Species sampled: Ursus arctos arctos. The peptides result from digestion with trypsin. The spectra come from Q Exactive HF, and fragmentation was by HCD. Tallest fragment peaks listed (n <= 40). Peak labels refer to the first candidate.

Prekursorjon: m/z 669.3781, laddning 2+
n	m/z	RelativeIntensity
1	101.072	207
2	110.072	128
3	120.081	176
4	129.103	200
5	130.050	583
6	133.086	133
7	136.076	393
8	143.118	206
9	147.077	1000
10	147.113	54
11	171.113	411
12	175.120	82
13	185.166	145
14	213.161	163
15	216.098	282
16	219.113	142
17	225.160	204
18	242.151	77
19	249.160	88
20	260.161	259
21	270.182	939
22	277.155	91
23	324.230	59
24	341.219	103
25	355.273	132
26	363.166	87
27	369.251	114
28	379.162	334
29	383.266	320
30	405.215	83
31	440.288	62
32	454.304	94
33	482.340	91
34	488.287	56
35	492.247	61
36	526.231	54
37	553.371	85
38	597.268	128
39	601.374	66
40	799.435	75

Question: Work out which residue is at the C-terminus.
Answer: Glutamine (Q).

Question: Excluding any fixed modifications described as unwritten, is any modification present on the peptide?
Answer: None to report.

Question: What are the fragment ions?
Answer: imm. Q (101.072) | imm. F (120.081) | y1-17 (130.050) | imm. Y (136.076) | a2 (143.118) | y1 (147.077) | b2 (171.113) | internal-LV-28 (185.166) | internal-LV (213.161) | internal-SQ (216.098) | internal-AF (219.113) | y2-18 (242.151) | internal-YL-28 (249.160) | y2 (260.161) | b3 (270.182) | internal-YL (277.155) | a4 (355.273) | internal-FSQ (363.166) | internal-SQY (379.162) | b4 (383.266) | y3-18 (405.215) | b5 (482.340) | internal-SQYL (492.247) | internal-FSQY (526.231) | b6 (553.371)

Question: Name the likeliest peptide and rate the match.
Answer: GLVLVAFSQYLQ, very strong, 99%

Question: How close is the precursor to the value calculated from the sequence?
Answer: Expected m/z 669.3768; deviation +1.9 ppm.

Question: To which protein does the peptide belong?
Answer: Albumin (ALB, A0A384C9B0, Ursus maritimus), residues 45 to 56.

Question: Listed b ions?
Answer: b2, b3, b4, b5 and b6.